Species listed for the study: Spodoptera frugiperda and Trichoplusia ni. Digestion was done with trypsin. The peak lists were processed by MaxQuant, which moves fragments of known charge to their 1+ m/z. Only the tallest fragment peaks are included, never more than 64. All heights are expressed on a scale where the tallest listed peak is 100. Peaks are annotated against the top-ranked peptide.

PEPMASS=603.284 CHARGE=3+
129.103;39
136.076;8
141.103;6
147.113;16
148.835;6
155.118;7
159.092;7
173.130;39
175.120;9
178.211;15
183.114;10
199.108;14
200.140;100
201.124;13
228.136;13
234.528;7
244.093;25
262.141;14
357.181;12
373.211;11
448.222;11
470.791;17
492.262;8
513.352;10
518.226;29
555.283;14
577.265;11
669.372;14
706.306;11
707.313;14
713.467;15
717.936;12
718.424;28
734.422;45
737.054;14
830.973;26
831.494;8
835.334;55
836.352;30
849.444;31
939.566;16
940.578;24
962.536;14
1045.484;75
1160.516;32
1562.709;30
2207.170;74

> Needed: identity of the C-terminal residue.
K, lysine.

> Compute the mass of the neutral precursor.
The neutral mass is 1806.830 Da, from (m/z − 1.00728) × 3.

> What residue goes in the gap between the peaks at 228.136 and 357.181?
Measured gap 129.045 versus residue mass 129.043: a match to glutamate (E).

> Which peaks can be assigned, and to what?
147.113 y1 +K, 262.141 y2 +D, 448.222 y3 +W, 577.265 y4 +E, 706.306 y5 +E, 1045.484 y8 +PIE, 1160.516 y9 +D, 228.136 b2 +NI, 357.181 b3 +E, 129.103 y1-18, 1562.709 y12-18, 200.140 a2, 136.076 immonium Y, 159.092 immonium W

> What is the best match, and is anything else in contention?
  NIEYKDPIEEEWDK 99%

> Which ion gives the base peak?
The m/z 200.140 peak is a2, meaning the first 2 residues (NI), charge 1+, minus CO.

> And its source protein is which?
Zinc finger protein 830 (LOC113500668, A0A7E5WA28, Trichoplusia ni), residues 189 to 202.

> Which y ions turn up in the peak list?
y1, y2, y3, y4, y5, y8 and y9.